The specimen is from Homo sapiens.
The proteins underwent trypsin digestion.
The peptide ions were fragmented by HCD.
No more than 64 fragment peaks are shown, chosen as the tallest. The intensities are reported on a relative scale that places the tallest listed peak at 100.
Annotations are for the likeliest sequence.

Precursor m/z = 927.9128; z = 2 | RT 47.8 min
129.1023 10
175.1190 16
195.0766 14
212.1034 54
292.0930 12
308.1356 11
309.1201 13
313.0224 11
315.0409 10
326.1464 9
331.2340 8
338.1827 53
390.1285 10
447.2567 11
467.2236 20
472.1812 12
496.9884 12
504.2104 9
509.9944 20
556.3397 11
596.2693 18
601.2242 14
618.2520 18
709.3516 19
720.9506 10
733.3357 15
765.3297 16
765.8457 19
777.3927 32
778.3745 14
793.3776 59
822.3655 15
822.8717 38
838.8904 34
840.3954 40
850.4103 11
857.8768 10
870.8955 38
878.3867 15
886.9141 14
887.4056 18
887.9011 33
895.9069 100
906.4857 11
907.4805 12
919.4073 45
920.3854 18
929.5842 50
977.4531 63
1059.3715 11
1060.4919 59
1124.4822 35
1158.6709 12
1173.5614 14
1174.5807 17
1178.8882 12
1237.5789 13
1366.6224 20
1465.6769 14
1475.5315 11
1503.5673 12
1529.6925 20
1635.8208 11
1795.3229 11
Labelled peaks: y1 = 175.12, b2-NH3 = 195.08, b2 = 212.10, b3-H2O = 308.14, b3-NH3 = 309.12, b3 = 326.15, y2 = 338.18, y3 = 467.22, b4-NH3 = 472.18, PNYE internal = 504.21, y4 = 596.27, b5-NH3 = 601.22, b5 = 618.25, y5 = 709.35, y12^2+ = 822.37, y13-CH4SO^2+ = 838.89, y6 = 840.40, y13^2+ = 870.90, precursor-NH3^2+ = 919.41, y7 = 977.45, y8-CH4SO = 1060.49, y8 = 1124.48, y9 = 1237.58, y10 = 1366.62, y11-CH4SO = 1465.68, y11 = 1529.69
Interpretation: NPNYEIM(ox)HMIEEYR, 99%
Mods: oxidation on M7
Elemental formula: C80H119N21O26S2
Precursor error: +1.8 ppm
Intensity explained: 49%
Cleavages seen: 13 of 13
From protein: Kinesin-like protein KIF2B (KIF2B, Q8N4N8)
Location: 182-195
Organism: Homo sapiens
Observed mass: 1853.811 Da
Stretches of unproven order: none